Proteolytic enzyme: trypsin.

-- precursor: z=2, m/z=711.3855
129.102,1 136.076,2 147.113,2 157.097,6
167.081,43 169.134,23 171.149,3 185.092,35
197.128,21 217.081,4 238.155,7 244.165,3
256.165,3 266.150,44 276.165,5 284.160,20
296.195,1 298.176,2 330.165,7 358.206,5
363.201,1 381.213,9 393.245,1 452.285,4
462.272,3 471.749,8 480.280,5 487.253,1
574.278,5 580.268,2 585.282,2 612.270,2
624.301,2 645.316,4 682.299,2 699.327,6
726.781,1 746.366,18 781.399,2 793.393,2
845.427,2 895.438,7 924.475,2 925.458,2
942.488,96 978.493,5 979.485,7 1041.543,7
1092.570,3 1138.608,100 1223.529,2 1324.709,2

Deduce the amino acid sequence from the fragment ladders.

The precursor at m/z 711.3855, charge 2+, has a neutral mass of 1420.756 Da.

The y series goes from the C-terminus, and its starting value is water plus a proton (19.018):
y1 147.113: +128.095 = K
y2 244.165: +97.052 = P
y3 358.206: +114.041 = N
y4 487.253: +129.047 = E
y5 574.278: +87.025 = S
y6 645.316: +71.038 = A
y7 746.366: +101.050 = T
y8 845.427: +99.061 = V
y9 942.488: +97.061 = P
y10 1041.543: +99.055 = V
y11 1138.608: +97.065 = P
y13 1324.709: +186.101 = a mass that would fit S + V
Intact peptide (MH+) less the final y ion: 97.05 = P

b fragments, read from the N-terminus, starting with one proton (1.007):
b2 185.092: +184.085 = a mass that would fit P + S
b3 284.160: +99.068 = V
b4 381.213: +97.053 = P
b5 480.280: +99.067 = V

From b 185.092, y 1324.709 and the neutral mass: 87.03 = S

The spectrum matches PSVPVPVTASENPK, whose calculated mass is 1420.756 Da.

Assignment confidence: confident
Annotation: 1138.608 is y11, 942.488 is y9, 266.150 is b3-H2O, 167.081 is b2-H2O, 185.092 is b2, 169.134 is internal VP-CO, 197.128 is internal VP, 284.160 is b3, 746.366 is y7, 381.213 is b4, 471.749 is y9^2+, 1041.543 is y10, 157.097 is a2, 480.280 is b5, 358.206 is y3, 574.278 is y5, 452.285 is a5, 645.316 is y6, 217.081 is internal SE, 256.165 is a3, 244.165 is y2, 462.272 is b5-H2O, 1324.709 is y13, 924.475 is y9-H2O, 925.458 is y9-NH3, 298.176 is internal PVT, 845.427 is y8, 585.282 is internal PVTASE, 147.113 is y1, 296.195 is internal VPV, 363.201 is b4-H2O, 129.102 is y1-H2O, 487.253 is y4